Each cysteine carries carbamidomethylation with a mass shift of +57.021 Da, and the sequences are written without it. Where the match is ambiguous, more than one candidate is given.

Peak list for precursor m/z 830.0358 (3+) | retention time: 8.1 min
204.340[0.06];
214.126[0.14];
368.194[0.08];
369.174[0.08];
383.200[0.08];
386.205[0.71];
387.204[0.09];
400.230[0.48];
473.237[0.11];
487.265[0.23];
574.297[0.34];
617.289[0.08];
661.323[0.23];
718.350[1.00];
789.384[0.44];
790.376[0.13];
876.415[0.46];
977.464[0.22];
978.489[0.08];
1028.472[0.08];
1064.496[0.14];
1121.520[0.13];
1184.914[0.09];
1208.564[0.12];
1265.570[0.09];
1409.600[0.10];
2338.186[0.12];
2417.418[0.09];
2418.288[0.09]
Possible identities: {"NAK[Lactyl]SSGNSSSSGSGSGSTSAGSSSPGAR": "high"}
Formula: C92H154N34O47
Protein match: Aspartyl/asparaginyl beta-hydroxylase (ASPH, Q12797)
Residues: 6-33
Labelled peaks: 368.194: b3-H2O+, 369.174: b3-NH3+, 383.200: y4-NH3+, 386.205: b3+, 400.230: y4+, 473.237: b4+, 487.265: y5+, 574.297: y6+, 617.289: b6+, 661.323: y7+, 718.350: y8+, 789.384: y9+, 876.415: y10+, 977.464: y11+, 1064.496: y12+, 1121.520: y13+, 1208.564: y14+, 1265.570: y15+

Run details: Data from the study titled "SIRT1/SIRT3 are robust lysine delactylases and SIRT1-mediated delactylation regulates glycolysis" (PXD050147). Origin (species): Homo sapiens. The study asks whether the sirtuins SIRT1 and SIRT3 remove lysine lactylation (Kla) and which proteins they target. Proteins from wild-type, SIRT1 knockout and SIRT3 knockout HepG2 cells were digested, and lactylated or acetylated peptides were enriched with pan-specific antibodies and quantified. Sample details: strain: HepG2; material: cells; health: hepatoblastoma; genotype: wild type; extract: lysine lactylation peptide enrichment (pan anti-Kla). Enzymatic digestion was performed using trypsin. Fragmentation by HCD; spectra measured on Q Exactive HF.